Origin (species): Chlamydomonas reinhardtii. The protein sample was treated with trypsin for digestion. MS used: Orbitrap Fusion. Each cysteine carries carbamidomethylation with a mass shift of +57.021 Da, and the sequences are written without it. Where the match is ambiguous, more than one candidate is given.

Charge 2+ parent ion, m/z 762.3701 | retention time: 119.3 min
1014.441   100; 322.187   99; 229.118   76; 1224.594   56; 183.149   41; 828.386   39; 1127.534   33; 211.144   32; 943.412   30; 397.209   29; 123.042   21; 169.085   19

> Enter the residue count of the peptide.
The peptide is 13 residues long.

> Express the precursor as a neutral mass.
Taking the proton mass 1.00728 off the m/z and then multiplying by 2 gives 1522.726 Da.

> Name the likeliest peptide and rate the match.
- LDAPLADLDYDFR (prob. 99%)

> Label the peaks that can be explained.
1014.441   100 y8; 322.187   99 y2; 229.118   76 b2; 1224.594   56 y10; 183.149   41 internal PL-28; 828.386   39 y6; 1127.534   33 y9; 211.144   32 internal PL; 943.412   30 y7; 397.209   29 b4; 123.042   21 unassigned; 169.085   19 unassigned

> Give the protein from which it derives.
tRNA dimethylallyltransferase (CHLRE_17g717350v5, A0A2K3CQ21), residues 325 to 337.

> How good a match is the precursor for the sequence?
The calculated m/z equals 762.3725; accordingly, the error equals -3.1 ppm.

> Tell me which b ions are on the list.
b2 and b4.